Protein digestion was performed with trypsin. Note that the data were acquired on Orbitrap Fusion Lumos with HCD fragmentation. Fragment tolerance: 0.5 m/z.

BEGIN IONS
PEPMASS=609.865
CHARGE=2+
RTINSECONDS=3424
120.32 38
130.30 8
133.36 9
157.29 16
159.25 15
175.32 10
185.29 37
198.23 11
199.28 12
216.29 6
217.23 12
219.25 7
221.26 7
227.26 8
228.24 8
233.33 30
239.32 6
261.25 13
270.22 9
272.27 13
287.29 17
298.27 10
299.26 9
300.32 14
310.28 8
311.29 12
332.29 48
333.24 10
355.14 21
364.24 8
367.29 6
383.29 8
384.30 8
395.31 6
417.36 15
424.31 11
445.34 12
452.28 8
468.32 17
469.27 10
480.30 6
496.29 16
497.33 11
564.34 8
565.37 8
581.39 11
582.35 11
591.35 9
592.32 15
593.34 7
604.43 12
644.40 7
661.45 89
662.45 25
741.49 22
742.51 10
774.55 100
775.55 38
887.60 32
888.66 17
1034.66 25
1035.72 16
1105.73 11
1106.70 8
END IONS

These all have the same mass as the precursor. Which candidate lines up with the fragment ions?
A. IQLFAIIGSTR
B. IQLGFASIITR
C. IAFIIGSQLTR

Best fit: C
A count of matched b and y ions gives 3 for A, 3 for B and 10 for C.

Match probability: 0.99
Ion assignments: 175.32 is y1; 604.43 is y5; 661.45 is y6; 774.55 is y7; 887.60 is y8; 1034.66 is y9; 1105.73 is y10; 185.29 is b2; 332.29 is b3; 445.34 is b4; 644.40 is y6-NH3; 157.29 is a2; 417.36 is a4; 120.32 is imm. F; 662.45 is y6 M+1; 775.55 is y7 M+1; 888.66 is y8 M+1; 1035.72 is y9 M+1; 1106.70 is y10 M+1